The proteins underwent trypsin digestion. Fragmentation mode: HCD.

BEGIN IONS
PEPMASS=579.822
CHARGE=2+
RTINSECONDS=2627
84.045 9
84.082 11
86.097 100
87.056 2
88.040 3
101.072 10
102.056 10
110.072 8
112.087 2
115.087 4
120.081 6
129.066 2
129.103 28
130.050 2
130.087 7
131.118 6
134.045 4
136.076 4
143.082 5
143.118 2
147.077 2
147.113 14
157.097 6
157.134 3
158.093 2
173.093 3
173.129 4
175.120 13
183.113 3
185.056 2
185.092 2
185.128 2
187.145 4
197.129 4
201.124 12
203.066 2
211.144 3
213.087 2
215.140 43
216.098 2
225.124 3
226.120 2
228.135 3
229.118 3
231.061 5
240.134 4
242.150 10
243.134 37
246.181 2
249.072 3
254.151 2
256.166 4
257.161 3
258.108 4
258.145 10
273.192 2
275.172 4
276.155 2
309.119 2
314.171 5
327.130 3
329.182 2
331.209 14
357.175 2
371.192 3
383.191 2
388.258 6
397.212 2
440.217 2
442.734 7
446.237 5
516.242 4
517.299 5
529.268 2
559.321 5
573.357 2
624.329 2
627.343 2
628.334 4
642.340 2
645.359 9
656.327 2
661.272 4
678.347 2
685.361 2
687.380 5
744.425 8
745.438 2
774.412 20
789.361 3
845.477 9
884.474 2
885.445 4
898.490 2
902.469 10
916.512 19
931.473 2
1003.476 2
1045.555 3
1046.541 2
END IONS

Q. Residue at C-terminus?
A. Lysine, i.e. K.

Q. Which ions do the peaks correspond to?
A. y1 +K 147.113, y2 +Q 275.172, y3 +L 388.258, y4 +E 517.299, y5 +Q 645.359, y6 +V 744.425, y7 +T 845.477, y8 +A 916.512, y9 +Q[+0.9840] 1045.555, b2 +LQ[+0.9840] 243.134, b3 +A 314.171, b6 +TVQ 642.340, b8 +EL 884.474, y1-H2O 129.103, y1-NH3 130.087, y2-H2O 257.161, y2-NH3 258.145, y5-H2O 627.343, y5-NH3 628.334, b2-H2O 225.124, b4-H2O 397.212, a2 215.140, internal AT 173.093, internal TV-CO 173.129, internal TV-H2O 183.113, internal TV 201.124, internal VQ 228.135, internal LQ 242.150, internal QE 258.108, internal TVQ 329.182, internal VQE 357.175, internal QEL 371.192, imm. E-H2O 84.045, imm. K-NH3 84.082, imm. L/I 86.097, imm. Q 101.072, imm. E 102.056

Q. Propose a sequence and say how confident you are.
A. {"LQ[+0.9840]ATVQELQK": "high, 99%"}

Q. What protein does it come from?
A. Coronin-1A (CORO1A, P31146), residues 440 to 449.